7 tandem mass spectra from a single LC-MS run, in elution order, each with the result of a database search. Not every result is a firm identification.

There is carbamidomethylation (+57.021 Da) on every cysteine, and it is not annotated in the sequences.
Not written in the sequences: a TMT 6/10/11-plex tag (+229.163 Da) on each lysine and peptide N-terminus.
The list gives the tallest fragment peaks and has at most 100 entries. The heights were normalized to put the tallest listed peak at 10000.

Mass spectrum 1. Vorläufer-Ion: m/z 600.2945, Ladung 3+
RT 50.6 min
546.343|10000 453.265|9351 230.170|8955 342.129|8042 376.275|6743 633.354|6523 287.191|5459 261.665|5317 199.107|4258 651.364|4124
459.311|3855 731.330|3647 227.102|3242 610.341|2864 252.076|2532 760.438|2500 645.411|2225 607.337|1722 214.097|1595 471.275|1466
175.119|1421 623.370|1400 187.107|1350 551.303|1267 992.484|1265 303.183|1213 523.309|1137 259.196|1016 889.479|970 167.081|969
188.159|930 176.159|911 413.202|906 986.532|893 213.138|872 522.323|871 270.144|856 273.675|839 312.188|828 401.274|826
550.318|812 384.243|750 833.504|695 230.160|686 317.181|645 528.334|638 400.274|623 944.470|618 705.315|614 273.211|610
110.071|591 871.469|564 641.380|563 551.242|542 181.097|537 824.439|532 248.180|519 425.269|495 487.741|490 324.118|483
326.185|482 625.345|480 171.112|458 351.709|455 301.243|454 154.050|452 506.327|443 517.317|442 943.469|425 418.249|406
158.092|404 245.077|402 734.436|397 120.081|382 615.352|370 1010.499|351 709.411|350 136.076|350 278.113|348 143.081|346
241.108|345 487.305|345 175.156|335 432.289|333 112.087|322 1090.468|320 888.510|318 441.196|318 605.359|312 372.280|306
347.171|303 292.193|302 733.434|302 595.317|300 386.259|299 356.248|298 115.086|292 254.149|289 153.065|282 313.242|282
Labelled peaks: 376.275 y1 | 523.309 y2 | 610.341 y3 | 709.411 y4 | 824.439 y5 | 287.191 b1 | 384.243 b2 | 551.242 b3 | 1090.468 b8 | 459.311 y2-64 | 546.343 y3-64 | 645.411 y4-64 | 760.438 y5-64 | 889.479 y6-64 | 986.532 y7-64 | 453.265 b3-98 | 550.318 b4-98 | 651.364 b5-98 | 731.330 b5-18 | 992.484 b8-98 | 259.196 a1 | 356.248 a2 | 324.118 int(PED-18) | 342.129 int(PED) | 441.196 int(PEDV) | 230.170 whole tag
Proposed peptide: GPS(ph)PTPEDVSM(ox)K
Probability: 80%
Other contenders: GPSPT(ph)PEDVSM(ox)K, probability 20%
Positional isomers that this scan does not fully resolve.
Species: Homo sapiens

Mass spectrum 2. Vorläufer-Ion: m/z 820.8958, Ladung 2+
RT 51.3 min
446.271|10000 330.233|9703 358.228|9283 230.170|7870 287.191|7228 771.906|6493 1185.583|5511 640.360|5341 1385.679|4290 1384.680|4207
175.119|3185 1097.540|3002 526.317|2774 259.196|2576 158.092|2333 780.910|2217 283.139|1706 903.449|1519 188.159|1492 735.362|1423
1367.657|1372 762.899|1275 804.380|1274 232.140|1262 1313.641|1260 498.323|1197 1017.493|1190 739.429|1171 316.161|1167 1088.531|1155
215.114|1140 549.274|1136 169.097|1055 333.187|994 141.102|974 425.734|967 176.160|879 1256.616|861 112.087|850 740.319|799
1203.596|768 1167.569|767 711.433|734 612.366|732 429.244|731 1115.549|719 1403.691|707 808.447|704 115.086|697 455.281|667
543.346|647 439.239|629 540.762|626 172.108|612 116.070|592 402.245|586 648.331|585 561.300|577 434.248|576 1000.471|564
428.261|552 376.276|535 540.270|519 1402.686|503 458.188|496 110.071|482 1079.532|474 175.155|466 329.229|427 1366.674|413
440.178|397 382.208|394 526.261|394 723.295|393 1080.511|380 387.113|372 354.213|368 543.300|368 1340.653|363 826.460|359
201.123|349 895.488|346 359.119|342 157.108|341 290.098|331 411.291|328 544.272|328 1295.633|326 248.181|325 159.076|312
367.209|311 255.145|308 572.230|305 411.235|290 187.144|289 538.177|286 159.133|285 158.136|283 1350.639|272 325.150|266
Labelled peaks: 175.119 y1 | 232.140 y2 | 333.187 y3 | 446.271 y4 | 561.300 y5 | 648.331 y6 | 735.362 y7 | 287.191 b1 | 358.228 b2 | 455.281 b3 | 526.317 b4 | 640.360 b5 | 739.429 b6 | 157.108 y1-18 | 158.092 y1-17 | 215.114 y2-17 | 316.161 y3-17 | 428.261 y4-18 | 429.244 y4-17 | 544.272 y5-17 | 804.380 y8-98 | 903.449 y9-98 | 1017.493 y10-98 | 1088.531 y11-98 | 1185.583 y12-98 | 1256.616 y13-98 | 808.447 b7-98 | 895.488 b8-98 | 1097.540 b10-98 | 259.196 a1 | 330.233 a2 | 498.323 a4 | 612.366 a5 | 711.433 a6 | 771.906 prec-98(2+) | 141.102 int(AP-28) | 159.076 int(TG) | 169.097 int(AP) | 283.139 int(PAN) | 290.098 int(SSD) | 382.208 int(PANV) | 112.087 Imm-R-17 | 230.170 whole tag
Proposed peptide: GAPANVS(ph)SSDLTGR
Probability: 90%
Other contenders: GAPANVSS(ph)SDLTGR, probability 5%
Positional isomers that this scan does not fully resolve.
Bonds covered: 13 of 13; Species: Homo sapiens

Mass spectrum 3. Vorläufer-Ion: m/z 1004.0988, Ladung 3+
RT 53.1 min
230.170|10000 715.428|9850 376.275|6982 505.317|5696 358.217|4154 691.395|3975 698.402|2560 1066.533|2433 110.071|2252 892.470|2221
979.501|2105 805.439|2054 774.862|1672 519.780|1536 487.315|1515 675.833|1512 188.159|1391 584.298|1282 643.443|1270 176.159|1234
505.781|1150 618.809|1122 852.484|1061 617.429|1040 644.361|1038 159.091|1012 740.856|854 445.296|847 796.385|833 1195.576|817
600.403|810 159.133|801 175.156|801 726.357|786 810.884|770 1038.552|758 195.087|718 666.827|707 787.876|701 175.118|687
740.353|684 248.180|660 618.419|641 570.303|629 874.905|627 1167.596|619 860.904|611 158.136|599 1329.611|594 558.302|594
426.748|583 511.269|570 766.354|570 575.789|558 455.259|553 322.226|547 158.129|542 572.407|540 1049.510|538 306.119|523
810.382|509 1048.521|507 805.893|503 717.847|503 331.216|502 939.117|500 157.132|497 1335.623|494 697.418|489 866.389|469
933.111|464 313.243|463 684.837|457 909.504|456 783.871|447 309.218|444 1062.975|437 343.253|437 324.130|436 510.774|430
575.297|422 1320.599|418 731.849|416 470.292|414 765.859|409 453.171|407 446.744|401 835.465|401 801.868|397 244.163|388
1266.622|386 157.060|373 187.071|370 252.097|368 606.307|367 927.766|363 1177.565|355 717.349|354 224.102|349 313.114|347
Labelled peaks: 376.275 y1 | 505.317 y2 | 691.395 y3 | 805.439 y4 | 892.470 y5 | 446.744 y5(2+) | 979.501 y6 | 1066.533 y7 | 1195.576 y8 | 1266.622 y9 | 331.216 b1 | 487.315 b2 | 244.163 b2(2+) | 600.403 b3 | 715.428 b4 | 358.217 b4(2+) | 852.484 b5 | 426.748 b5(2+) | 909.504 b6 | 455.259 b6(2+) | 1038.552 b7 | 519.780 b7(2+) | 1167.596 b8 | 584.298 b8(2+) | 1048.521 y7-18 | 1049.510 y7-17 | 1177.565 y8-18 | 1335.623 y10-98 | 470.292 b2-17 | 697.418 b4-18 | 698.402 b4-17 | 835.465 b5-17 | 510.774 b7-18(2+) | 511.269 b7-17(2+) | 575.297 b8-18(2+) | 575.789 b8-17(2+) | 618.809 b9-98(2+) | 675.833 b10-98(2+) | 740.353 b11-98(2+) | 572.407 a3 | 187.071 int(GE) | 195.087 int(HG) | 306.119 int(HGE-18) | 324.130 int(HGE) | 453.171 int(HGEE) | 110.071 Imm-H | 159.091 Imm-W | 230.170 whole tag | 740.856 b11-98(2+) 13C
Proposed peptide: TRLDHGEES(ph)NES(ph)AESSSNWEK
Probability: 95%
Bonds covered: 17 of 20; Species: Homo sapiens

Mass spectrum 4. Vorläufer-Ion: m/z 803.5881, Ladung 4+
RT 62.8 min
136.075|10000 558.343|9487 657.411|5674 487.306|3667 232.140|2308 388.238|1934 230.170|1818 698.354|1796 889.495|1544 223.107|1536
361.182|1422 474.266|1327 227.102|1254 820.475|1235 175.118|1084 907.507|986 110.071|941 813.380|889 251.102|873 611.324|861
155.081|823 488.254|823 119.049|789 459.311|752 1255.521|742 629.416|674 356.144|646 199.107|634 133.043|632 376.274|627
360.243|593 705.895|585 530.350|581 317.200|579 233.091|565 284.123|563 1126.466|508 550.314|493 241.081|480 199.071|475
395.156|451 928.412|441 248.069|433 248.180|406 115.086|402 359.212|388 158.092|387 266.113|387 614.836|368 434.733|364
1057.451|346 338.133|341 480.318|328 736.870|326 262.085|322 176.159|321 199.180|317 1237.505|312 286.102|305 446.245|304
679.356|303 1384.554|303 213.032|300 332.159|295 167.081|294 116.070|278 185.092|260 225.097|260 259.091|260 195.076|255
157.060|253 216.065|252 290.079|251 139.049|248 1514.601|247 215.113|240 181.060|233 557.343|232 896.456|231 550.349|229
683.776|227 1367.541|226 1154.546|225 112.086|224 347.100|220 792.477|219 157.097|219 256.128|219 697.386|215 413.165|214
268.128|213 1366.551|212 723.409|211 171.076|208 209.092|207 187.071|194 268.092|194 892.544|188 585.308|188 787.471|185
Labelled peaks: 175.118 y1 | 232.140 y2 | 361.182 y3 | 474.266 y4 | 611.324 y5 | 698.354 y6 | 813.380 y7 | 928.412 y8 | 1057.451 y9 | 317.200 b1 | 388.238 b2 | 487.306 b3 | 558.343 b4 | 657.411 b5 | 820.475 b6 | 907.507 b7 | 158.092 y1-17 | 215.113 y2-17 | 1126.466 y10-98 | 1255.521 y11-98 | 1384.554 y12-98 | 889.495 b7-18 | 360.243 a2 | 459.311 a3 | 530.350 a4 | 629.416 a5 | 792.477 a6 | 155.081 int(GP) | 187.071 int(EG) | 199.107 int(PE-28) | 209.092 int(PE-18) | 223.107 int(YS-28) | 225.097 int(SH) | 227.102 int(PE) | 233.091 int(YS-18) | 241.081 int(EE-18) | 248.069 int(SC) | 251.102 int(YS) | 259.091 int(EE) | 262.085 int(CE-28) | 266.113 int(EGP-18) | 284.123 int(EGP) | 290.079 int(CE) | 338.133 int(SYS) | 347.100 int(CEG) | 356.144 int(PEE) | 413.165 int(EGPE) | 110.071 Imm-H | 112.086 Imm-R-17 | 133.043 Imm-C(cam) | 136.075 Imm-Y | 230.170 whole tag
Proposed peptide: SAVAVYSYSCEGPEEES(ph)EDDSHLEGR
Probability: 90%
Other contenders: SAVAVYSYS(ph)CEGPEEESEDDSHLEGR, probability 5%
Positional isomers that this scan does not fully resolve.
Bonds covered: 16 of 25; Species: Homo sapiens

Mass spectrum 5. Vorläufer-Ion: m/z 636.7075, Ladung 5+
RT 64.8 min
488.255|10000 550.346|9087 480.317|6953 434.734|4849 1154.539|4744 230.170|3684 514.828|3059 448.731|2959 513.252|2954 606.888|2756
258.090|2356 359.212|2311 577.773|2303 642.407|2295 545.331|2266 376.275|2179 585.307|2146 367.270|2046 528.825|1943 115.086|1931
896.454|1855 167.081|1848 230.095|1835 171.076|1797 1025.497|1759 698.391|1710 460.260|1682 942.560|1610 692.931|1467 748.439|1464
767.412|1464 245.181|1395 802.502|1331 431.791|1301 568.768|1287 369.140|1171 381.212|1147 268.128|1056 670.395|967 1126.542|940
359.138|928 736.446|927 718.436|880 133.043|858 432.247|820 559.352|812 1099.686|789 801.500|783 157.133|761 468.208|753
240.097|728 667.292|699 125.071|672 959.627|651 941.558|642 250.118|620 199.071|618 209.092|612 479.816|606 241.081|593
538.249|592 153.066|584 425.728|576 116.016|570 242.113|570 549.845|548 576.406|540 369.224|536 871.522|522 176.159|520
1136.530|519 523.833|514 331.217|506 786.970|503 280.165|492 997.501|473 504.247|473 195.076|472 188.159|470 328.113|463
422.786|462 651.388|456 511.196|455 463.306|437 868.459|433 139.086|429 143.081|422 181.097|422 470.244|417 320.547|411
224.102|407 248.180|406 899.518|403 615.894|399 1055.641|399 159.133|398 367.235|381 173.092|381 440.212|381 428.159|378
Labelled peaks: 376.275 y1 | 367.270 y2(2+) | 245.181 y2(3+) | 431.791 y3(2+) | 959.627 y4 | 480.317 y4(2+) | 320.547 y4(3+) | 359.212 b1 | 488.255 b2 | 585.307 b3 | 698.391 b4 | 422.786 y3-18(2+) | 514.828 y5-98(2+) | 1099.686 y6-98 | 550.346 y6-98(2+) | 606.888 y7-98(2+) | 642.407 y8-98(2+) | 692.931 y9-98(2+) | 736.446 y10-98(2+) | 786.970 y11-98(2+) | 470.244 b2-18 | 767.412 b5-98 | 896.454 b6-98 | 1025.497 b7-98 | 1154.539 b8-98 | 331.217 a1 | 460.260 a2 | 670.395 a4 | 173.092 int(TA) | 230.095 int(PC-28) | 258.090 int(PC) | 359.138 int(PCT) | 133.043 Imm-C(cam) | 230.170 whole tag
Proposed peptide: EEPLS(ph)EEEPCTSTAIAS(ph)PEKK
Probability: 99%
Bonds covered: 8 of 20; Species: Homo sapiens

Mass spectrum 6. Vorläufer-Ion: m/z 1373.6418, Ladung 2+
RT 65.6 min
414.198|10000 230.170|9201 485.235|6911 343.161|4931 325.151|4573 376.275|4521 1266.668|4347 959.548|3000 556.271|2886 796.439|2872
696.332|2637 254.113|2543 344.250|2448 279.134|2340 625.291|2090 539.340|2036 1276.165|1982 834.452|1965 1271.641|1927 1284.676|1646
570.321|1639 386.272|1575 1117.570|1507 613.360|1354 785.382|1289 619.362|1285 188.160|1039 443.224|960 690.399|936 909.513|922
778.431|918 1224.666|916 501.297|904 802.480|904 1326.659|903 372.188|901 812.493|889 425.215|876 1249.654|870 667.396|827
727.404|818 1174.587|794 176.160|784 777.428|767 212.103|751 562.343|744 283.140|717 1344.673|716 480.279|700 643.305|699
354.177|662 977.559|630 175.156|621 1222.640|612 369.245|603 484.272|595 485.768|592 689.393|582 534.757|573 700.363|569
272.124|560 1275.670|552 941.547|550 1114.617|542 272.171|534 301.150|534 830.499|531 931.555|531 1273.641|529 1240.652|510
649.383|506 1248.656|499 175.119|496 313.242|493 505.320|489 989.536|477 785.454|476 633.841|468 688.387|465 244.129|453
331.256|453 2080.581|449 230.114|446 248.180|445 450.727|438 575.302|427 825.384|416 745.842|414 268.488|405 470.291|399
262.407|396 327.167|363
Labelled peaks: 376.275 y1 | 539.340 y2 | 667.396 y3 | 796.439 y4 | 1224.666 y8 | 386.272 b1 | 825.384 b5 | 649.383 y3-18 | 778.431 y4-18 | 470.291 b2-17 | 613.360 b4-98 | 727.404 b5-98 | 230.170 whole tag
Proposed peptide: RTGS(ph)NISGASS(ph)DISLDEQYK
Probability: 25%
Other contenders: RTGS(ph)NISGAS(ph)SDISLDEQYK, probability 10%; RTGS(ph)NIS(ph)GASSDISLDEQYK, probability 10%; RT(ph)GSNISGASS(ph)DISLDEQYK, probability 10%
Positional isomers that this scan does not fully resolve.

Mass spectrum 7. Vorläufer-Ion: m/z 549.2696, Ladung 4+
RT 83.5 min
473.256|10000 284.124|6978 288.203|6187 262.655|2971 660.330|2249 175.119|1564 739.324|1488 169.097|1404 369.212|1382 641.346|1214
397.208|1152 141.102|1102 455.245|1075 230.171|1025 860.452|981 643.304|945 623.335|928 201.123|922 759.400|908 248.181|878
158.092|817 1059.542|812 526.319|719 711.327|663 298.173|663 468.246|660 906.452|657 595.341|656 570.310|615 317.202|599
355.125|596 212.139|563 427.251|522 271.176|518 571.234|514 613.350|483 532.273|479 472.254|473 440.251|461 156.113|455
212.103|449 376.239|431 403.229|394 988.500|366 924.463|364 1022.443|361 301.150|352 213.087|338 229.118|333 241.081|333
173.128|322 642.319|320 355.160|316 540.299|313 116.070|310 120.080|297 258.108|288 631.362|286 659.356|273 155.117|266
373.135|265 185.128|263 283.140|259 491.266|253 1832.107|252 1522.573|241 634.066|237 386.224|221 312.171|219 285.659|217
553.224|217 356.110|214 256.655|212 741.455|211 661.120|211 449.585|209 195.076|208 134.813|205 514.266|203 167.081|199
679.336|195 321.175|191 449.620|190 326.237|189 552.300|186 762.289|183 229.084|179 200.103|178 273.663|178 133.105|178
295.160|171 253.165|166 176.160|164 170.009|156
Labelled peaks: 175.119 y1 | 288.203 y2 | 403.229 y3 | 532.273 y4 | 660.330 y5 | 759.400 y6 | 860.452 y7 | 988.500 y8 | 1059.542 y9 | 317.202 b1 | 571.234 b3 | 739.324 b5 | 1022.443 b8 | 158.092 y1-17 | 271.176 y2-17 | 514.266 y4-18 | 642.319 y5-18 | 643.304 y5-17 | 386.224 b2-98 | 473.256 b3-98 | 553.224 b3-18 | 570.310 b4-98 | 641.346 b5-98 | 924.463 b8-98 | 711.327 a5 | 141.102 int(PA-28) | 169.097 int(PA) | 173.128 int(TV-28) | 185.128 int(IA) | 200.103 int(AQ) | 201.123 int(TV) | 229.118 int(DI) | 258.108 int(QE) | 283.140 int(AQT-18) | 284.124 int(PAD) | 301.150 int(AQT) | 355.125 int(QED-18) | 355.160 int(APAD) | 373.135 int(QED) | 397.208 int(PADI) | 468.246 int(PADIA) | 230.171 whole tag
Proposed peptide: SS(ph)SPAPADIAQTVQEDLR
Probability: 55%
Other contenders: SSS(ph)PAPADIAQTVQEDLR, probability 45%
Positional isomers that this scan does not fully resolve.
Species: Homo sapiens

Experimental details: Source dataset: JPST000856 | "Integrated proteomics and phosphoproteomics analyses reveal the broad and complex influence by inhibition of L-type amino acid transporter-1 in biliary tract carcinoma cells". Sample organism: Homo sapiens. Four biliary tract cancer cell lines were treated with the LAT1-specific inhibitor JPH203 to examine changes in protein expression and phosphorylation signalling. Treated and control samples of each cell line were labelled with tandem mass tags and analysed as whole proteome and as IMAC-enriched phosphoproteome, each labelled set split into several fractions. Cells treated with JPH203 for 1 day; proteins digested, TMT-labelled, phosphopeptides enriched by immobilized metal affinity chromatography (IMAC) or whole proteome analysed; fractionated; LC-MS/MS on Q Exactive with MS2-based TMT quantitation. Conditions of this sample: strain: KKU-100; material: biliary tract cancer cells; extract: IMAC phosphopeptide enrichment. The protease used was trypsin. The peptides were measured on Q Exactive.